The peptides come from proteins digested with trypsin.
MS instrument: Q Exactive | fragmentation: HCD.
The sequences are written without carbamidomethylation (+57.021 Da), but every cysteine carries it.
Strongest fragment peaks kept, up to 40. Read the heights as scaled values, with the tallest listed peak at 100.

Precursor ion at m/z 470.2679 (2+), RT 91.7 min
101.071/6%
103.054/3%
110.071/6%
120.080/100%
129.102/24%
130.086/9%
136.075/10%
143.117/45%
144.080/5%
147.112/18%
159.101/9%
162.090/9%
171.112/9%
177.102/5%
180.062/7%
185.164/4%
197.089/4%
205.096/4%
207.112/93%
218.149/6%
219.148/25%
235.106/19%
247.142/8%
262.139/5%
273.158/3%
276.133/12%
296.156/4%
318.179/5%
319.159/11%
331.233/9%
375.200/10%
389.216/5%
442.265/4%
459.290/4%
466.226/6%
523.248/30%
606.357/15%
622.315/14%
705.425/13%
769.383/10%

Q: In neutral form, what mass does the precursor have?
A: It is 938.521 Da, since (m/z − 1.00728) × 2 gives that value.

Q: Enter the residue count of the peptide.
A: A total of 8 residues.

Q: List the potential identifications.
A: SFVFQLAK
Confidence in the match: high

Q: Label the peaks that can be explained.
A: 147.112 y1 | 218.149 y2 | 331.233 y3 | 459.290 y4 | 606.357 y5 | 705.425 y6 | 235.106 b2 | 129.102 y1-H2O | 130.086 y1-NH3 | 442.265 y4-NH3 | 207.112 a2 | 219.148 int. FV-CO | 247.142 int. FV | 276.133 int. FQ | 375.200 int. VFQ | 389.216 int. FQL | 101.071 Q immonium | 120.080 F immonium

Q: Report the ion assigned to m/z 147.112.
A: The identity of the m/z 147.112 peak is y1: the last residue (K), charge 1+.